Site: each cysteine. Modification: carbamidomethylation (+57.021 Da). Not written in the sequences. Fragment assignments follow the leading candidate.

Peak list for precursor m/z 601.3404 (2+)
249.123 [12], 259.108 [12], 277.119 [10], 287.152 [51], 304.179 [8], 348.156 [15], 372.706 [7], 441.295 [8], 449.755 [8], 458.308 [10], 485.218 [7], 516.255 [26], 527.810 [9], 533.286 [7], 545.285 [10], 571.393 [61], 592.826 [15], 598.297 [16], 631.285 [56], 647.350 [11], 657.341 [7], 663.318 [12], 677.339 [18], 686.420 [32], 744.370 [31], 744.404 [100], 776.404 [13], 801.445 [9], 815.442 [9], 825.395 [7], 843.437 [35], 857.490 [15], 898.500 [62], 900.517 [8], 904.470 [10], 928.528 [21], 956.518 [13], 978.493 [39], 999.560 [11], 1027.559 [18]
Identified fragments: {"458.308": "y4+", "571.393": "y5+ +I", "686.420": "y6+ +D", "801.445": "y7+ +D", "898.500": "y8+ +P", "449.755": "y8++", "527.810": "y9++ +R", "304.179": "b2+ +FR", "516.255": "b4+ +PD", "631.285": "b5+ +D", "744.370": "b6+ +I", "843.437": "b7+ +V", "956.518": "b8+ +L", "1027.559": "b9+ +A", "287.152": "b2-NH3+", "815.442": "a7+", "928.528": "a8+", "999.560": "a9+", "592.826": "p-NH3++"}
Assignment: FRPDDIVLAR
Assignment confidence: firm
Elemental formula: C54H88N16O15 | Theoretical neutral mass: 1200.6615 Da | Precursor mass error: +3.9 ppm | Intensity explained: 58% | Bonds covered: 9 of 9

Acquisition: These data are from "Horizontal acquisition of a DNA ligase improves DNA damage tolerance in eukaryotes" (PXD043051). Taxonomy: Adineta vaga. The sample: material: whole animal soluble protein extract. Proteins were subjected to digestion with trypsin. Acquisition was done on timsTOF Pro.